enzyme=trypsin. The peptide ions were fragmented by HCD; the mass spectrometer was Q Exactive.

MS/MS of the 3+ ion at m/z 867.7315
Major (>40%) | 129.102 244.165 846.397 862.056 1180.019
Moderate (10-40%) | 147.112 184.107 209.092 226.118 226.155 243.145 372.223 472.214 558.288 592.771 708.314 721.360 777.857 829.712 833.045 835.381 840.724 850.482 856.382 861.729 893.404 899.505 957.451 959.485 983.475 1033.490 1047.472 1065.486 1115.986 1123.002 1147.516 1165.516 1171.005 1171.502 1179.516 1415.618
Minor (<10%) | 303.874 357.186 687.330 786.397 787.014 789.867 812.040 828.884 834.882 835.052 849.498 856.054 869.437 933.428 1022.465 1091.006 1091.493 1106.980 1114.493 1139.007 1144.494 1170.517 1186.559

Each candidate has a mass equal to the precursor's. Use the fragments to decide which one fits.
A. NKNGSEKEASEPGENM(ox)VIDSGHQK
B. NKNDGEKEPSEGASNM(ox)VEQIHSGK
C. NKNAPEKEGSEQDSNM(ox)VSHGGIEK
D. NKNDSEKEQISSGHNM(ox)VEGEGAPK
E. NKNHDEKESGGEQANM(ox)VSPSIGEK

Answer: D

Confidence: secure
Explained peaks:
- 129.10: y1-H2O
- 147.11: y1
- 226.12: b2-NH3
- 226.16: y2-H2O
- 243.15: b2
- 244.17: y2
- 357.19: b3
- 372.22: y4
- 472.21: b4
- 558.29: y6
- 592.77: y11^2
- 687.33: y7
- 708.31: y14^2
- 777.86: b14^2
- 786.40: y8
- 787.01: y22^3
- 828.88: y16^2
- 829.71: y23^3
- 834.88: b15^2
- 835.38: b15^2 iso1
- 846.40: precursor-CH4SO^3
- 861.73: precursor-H2O^3
- 862.06: precursor-NH3^3
- 869.44: y9-CH4SO
- 893.40: y17^2
- 933.43: y9
- 957.45: y18^2
- 983.48: y10-CH4SO
- 1033.49: y20-CH4SO^2
- 1047.47: y10
- 1065.49: y20^2
- 1091.01: y21-CH4SO^2
- 1106.98: b20-NH3^2
- 1114.49: y21-NH3^2
- 1123.00: y21^2
- 1170.52: b22-H2O^2
- 1171.01: b22-NH3^2
- 1171.50: y22-NH3^2
- 1179.52: b22^2
- 1180.02: y22^2
- 1186.56: b10
- 1415.62: y14